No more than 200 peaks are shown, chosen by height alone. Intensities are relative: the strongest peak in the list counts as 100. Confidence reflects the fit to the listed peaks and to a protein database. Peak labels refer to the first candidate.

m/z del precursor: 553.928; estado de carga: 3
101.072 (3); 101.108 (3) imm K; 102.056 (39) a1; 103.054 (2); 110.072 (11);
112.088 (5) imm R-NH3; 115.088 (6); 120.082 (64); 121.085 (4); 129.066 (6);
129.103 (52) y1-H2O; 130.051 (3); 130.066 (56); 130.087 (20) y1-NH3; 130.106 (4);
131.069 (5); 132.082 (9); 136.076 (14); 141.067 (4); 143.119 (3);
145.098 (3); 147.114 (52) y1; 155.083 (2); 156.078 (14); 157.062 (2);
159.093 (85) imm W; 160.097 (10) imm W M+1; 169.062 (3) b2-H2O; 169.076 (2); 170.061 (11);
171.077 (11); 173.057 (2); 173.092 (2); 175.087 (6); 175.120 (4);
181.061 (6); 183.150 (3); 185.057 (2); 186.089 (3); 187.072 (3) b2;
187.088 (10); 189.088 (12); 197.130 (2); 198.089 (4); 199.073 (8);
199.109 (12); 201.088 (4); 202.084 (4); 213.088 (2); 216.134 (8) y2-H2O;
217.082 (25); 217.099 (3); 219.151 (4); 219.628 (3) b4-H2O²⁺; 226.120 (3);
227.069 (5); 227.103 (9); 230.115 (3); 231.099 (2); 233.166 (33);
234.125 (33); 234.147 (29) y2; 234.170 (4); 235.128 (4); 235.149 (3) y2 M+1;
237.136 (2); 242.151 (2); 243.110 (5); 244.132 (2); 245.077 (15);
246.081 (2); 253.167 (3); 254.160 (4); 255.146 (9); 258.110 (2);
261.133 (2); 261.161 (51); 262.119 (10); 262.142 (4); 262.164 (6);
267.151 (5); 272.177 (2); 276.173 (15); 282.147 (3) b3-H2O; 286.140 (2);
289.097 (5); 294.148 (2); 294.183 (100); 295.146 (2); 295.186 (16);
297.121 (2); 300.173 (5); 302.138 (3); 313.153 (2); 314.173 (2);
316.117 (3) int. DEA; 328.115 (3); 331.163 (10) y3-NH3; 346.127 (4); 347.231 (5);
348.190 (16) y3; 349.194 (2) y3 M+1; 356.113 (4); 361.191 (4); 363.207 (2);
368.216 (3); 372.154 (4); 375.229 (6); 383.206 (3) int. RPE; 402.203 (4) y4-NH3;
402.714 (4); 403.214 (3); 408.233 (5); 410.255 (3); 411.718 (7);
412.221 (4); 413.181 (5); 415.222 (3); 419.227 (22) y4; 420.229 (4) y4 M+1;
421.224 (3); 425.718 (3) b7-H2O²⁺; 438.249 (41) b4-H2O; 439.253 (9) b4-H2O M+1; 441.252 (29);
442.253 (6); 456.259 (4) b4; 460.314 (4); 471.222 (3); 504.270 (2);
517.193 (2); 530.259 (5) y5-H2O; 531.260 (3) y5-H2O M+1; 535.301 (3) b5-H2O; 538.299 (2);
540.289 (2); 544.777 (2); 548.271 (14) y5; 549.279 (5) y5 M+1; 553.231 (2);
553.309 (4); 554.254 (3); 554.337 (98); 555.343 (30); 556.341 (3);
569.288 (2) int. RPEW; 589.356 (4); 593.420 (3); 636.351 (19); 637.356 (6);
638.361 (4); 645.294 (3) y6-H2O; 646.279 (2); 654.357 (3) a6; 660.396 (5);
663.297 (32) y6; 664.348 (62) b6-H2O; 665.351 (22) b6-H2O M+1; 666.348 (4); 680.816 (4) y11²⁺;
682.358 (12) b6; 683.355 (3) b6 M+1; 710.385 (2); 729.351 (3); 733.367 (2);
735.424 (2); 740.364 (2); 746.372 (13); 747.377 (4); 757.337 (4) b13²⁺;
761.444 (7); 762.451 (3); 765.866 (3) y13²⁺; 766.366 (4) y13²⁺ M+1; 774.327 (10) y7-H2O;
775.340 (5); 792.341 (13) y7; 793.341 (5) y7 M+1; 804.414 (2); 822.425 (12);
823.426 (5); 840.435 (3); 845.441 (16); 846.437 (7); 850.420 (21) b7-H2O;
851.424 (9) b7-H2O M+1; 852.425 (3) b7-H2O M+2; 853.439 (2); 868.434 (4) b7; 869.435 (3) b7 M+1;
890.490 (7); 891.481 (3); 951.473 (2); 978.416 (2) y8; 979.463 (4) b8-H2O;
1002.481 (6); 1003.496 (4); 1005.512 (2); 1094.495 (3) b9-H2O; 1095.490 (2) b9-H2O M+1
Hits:
1. EGIRPEWEDEANSK 99%
PTMs: none; Molecular formula: C70H106N20O27; Monoisotopic mass: 1658.7536 Da; Intensity explained: 38%; Backbone bonds with an ion: 12 of 13; Organism: Candida albicans; Precursor neutral mass: 1658.762 Da; Order not fixed by the main ion series: P5-E6
Probable co-eluting peptide: TDETAEILSK (2+), giving 217.08: b2, 346.13: b3, 347.23: y3, 460.31: y4, 589.36: y5, 660.40: y6, 761.44: y7, 890.49: y8, 1005.51: y9

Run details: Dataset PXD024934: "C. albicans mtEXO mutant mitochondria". This sample is of Candida albicans origin. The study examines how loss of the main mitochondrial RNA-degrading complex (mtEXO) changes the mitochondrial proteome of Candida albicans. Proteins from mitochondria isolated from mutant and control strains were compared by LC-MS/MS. Experimental condition: material: isolated mitochondria; extract: FASP trypsin digest. The protein sample was treated with trypsin for digestion. Spectra from LTQ Orbitrap Elite, fragmentation method HCD.